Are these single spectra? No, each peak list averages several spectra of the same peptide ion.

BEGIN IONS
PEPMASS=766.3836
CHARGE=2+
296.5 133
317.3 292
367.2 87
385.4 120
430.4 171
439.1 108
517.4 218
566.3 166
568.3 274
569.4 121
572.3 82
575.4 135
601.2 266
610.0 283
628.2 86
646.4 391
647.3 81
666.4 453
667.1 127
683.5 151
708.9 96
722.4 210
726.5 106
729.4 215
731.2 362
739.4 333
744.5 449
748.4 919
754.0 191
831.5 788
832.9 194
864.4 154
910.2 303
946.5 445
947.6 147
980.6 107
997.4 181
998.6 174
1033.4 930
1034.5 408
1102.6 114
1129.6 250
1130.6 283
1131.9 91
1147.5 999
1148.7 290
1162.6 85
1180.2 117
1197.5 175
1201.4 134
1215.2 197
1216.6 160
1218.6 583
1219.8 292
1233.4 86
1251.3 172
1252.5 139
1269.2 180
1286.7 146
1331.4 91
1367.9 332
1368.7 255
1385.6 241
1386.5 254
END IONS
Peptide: EAIANSDGQESLAVK 99%
Elemental formula: C63H106N18O26
Cleavages seen: 11 of 14
From protein: Histone acetyltransferase gcn5 (gcn5, Q9UUK2)
Organism: Schizosaccharomyces pombe
Fragment annotation: {"317.3": "y3", "367.2": "b4-18", "430.4": "y4", "517.4": "y5 or y10^2", "568.3": "b6-18", "569.4": "b6-18 iso1", "610.0": "y12^2", "646.4": "y6", "647.3": "y6 iso1", "666.4": "y13^2", "831.5": "y8", "946.5": "y9", "947.6": "y9 iso1", "997.4": "b10-18", "1033.4": "y10", "1034.5": "y10 iso1", "1102.6": "b11", "1129.6": "y11-18", "1147.5": "y11", "1148.7": "y11 iso1", "1197.5": "b12-18", "1218.6": "y12", "1286.7": "b13", "1385.6": "b14", "1386.5": "b14 iso1"}

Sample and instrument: Species sampled: Schizosaccharomyces pombe. Fragmentation | CID. Fragment masses are of low resolution, good to about 0.5 m/z.